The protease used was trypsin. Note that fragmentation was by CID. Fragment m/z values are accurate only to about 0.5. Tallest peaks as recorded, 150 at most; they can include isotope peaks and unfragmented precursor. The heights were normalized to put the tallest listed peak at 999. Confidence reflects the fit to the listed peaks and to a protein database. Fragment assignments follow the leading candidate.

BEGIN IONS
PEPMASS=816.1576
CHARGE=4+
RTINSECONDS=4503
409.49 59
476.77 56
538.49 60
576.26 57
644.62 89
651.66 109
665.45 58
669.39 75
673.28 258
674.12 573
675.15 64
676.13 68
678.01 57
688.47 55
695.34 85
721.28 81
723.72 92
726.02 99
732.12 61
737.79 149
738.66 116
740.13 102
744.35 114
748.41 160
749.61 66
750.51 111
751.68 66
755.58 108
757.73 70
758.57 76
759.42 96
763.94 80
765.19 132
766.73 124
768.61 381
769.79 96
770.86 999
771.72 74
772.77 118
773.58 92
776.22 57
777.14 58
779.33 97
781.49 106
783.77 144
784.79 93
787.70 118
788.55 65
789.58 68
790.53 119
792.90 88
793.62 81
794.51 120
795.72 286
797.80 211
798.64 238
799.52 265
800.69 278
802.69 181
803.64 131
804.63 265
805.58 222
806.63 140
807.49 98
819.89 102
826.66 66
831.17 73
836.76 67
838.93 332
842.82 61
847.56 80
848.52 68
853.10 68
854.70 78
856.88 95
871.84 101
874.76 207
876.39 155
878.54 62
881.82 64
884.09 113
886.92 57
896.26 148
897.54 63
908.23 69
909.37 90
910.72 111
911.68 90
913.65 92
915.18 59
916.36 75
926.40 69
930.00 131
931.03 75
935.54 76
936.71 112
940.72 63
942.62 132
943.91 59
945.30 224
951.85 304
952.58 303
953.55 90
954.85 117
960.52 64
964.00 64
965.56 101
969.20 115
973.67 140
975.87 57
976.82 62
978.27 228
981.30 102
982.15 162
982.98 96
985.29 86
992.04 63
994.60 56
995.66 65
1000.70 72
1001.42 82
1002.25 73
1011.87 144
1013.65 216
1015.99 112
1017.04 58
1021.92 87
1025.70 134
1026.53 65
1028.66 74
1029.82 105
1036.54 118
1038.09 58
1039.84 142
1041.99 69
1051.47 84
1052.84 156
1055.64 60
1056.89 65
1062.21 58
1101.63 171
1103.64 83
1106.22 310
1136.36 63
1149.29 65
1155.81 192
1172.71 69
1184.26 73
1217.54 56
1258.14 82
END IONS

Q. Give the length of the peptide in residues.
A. 30 residues long.

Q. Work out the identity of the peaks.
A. y6 748.41 | y8 952.58 | y9 1051.47 | y14 2+ 768.61 | b11 1101.63 | b15 2+ 799.52 | b18 2+ 978.27 | b19 2+ 1013.65 | b21 2+ 1106.22 | b22 2+ 1155.81 | b22 3+ 770.86 | b24 3+ 838.93 | b27 3+ 951.85 | y6 isotope 749.61 | y8 isotope 953.55

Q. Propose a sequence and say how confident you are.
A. GLASTLGEKEDHIM(ox)VEDLAGQVFGPLEFSR
Reliability: 99%

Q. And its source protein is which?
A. NAD(P)H oxidase (H2O2-forming) (CGI_10025370, K1REJ8), residues 341 to 370; number of other genes with the same peptide: 1.